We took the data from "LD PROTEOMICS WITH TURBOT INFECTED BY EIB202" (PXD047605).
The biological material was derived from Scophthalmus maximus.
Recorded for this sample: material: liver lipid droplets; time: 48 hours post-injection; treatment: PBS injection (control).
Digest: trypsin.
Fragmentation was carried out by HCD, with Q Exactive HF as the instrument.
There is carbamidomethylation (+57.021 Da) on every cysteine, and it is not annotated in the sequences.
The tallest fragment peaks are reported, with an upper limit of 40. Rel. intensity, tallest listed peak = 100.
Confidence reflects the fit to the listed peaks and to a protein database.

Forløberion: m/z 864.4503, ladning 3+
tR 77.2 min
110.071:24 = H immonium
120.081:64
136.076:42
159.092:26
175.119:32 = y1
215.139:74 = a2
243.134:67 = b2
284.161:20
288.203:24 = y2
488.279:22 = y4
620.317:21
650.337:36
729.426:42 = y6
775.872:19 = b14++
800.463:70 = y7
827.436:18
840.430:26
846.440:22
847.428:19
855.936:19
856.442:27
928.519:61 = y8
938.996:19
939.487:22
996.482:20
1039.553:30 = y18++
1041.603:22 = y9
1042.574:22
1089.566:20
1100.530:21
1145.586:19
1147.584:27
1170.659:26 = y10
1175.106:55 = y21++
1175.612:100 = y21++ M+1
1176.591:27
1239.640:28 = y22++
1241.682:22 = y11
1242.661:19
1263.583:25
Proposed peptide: IEGDVTEIHDQIAELQAQIAELR [0.99]
Modifications: none; Chemical formula: C111H183N31O40; Theoretical neutral mass: 2590.3239 Da; Precursor mass error: +2.0 ppm; Explained intensity: 55%